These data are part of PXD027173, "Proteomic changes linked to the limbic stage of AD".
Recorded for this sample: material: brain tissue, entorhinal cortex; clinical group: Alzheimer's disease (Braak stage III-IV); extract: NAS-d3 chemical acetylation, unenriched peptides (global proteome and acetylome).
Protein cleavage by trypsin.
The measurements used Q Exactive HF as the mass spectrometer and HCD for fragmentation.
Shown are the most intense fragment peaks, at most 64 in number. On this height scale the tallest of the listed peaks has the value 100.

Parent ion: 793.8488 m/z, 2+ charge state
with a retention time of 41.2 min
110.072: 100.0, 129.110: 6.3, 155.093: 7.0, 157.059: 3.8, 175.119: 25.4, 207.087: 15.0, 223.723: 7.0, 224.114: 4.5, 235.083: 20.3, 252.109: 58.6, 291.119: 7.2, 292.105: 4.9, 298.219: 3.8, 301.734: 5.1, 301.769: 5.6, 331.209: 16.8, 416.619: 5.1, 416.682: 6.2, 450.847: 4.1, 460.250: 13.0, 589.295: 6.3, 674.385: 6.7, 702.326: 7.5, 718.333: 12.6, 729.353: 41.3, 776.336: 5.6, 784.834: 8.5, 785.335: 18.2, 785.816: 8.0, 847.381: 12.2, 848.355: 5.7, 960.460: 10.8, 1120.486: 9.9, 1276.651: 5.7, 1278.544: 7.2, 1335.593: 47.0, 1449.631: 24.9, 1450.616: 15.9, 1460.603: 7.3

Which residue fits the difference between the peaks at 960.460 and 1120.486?
The residue mass of cysteine (C) with carbamidomethylation is 160.031, which matches the gap of 160.026.

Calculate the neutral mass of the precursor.
It is 1585.683 Da, since (m/z − 1.00728) × 2 gives that value.

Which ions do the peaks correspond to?
m/z 175.12: y1
m/z 331.21: y3
m/z 460.25: y4
m/z 589.30: y5
m/z 718.33: y6
m/z 847.38: y7
m/z 960.46: y8
m/z 1120.49: y9
m/z 1278.54: y11
m/z 1335.59: y12
m/z 1449.63: y13
m/z 252.11: b2
m/z 235.08: b2-17
m/z 291.12: b3-18
m/z 292.11: b3-17
m/z 224.11: a2
m/z 784.83: p-18^2
m/z 785.34: p-17^2
m/z 110.07: imm. H

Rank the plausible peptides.
HNGGTC[Carbamidomethyl]LEEEEGVR
Estimated confidence: secure

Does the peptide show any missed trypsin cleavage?
No, none.